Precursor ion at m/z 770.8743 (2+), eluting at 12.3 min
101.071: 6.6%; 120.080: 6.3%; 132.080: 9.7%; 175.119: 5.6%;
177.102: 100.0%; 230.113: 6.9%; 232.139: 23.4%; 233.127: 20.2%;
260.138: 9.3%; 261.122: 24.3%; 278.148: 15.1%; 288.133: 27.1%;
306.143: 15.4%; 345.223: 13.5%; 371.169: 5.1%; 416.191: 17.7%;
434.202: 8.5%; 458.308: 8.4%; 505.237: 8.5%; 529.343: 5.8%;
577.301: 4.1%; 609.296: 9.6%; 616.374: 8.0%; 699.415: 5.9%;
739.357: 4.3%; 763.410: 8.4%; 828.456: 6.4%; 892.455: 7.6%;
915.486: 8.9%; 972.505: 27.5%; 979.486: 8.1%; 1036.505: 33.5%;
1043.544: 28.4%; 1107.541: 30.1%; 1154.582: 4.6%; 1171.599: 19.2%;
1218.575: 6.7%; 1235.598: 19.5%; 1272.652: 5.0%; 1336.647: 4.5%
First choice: (+57.02)-FTQAGSEM(+15.99)SALLGR
Assignment confidence: probable, 85%
Close rivals: none in contention
Modified residues: carbamidomethylation on the N-terminus and oxidation on M8 | Elemental formula: C64H105N19O23S | Calculated monoisotopic mass: 1539.7351 Da | Precursor mass error: -0.7 ppm | Matched intensity: 86% | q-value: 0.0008 | Taxon: Dictyostelium discoideum | Residues the ladder does not order: none
Ion assignments: 175.119 = y_1; 232.139 = y_2; 345.223 = y_3; 458.308 = y_4; 529.343 = y_5; 616.374 = y_6; 763.410 = y_7; 892.455 = y_8; 979.486 = y_9; 1036.505 = y_10; 1107.541 = y_11; 1235.598 = y_12; 1336.647 = y_13; 306.143 = b_2; 434.202 = b_3; 505.237 = b_4; 699.415 = y_7-CH4SO; 828.456 = y_8-CH4SO; 915.486 = y_9-CH4SO; 972.505 = y_10-CH4SO; 1043.544 = y_11-CH4SO; 1171.599 = y_12-CH4SO; 1218.575 = y_12-NH3; 609.296 = y_12-H2O 2+; 1272.652 = y_13-CH4SO; 288.133 = b_2-H2O; 416.191 = b_3-H2O; 177.102 = a_1; 278.148 = a_2; 230.113 = int TQ; 101.071 = imm. Q; 120.080 = imm. F

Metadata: Species in the dataset: Dictyostelium discoideum and Salmonella enterica subsp. enterica serovar Typhimurium str. 14028S. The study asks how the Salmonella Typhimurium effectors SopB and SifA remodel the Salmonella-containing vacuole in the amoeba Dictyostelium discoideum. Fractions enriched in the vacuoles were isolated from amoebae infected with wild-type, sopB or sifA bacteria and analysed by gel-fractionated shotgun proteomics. Recorded for this sample: fraction: gel slice 4. Cleavage enzyme: trypsin. Note that the data were acquired on Q Exactive with HCD fragmentation.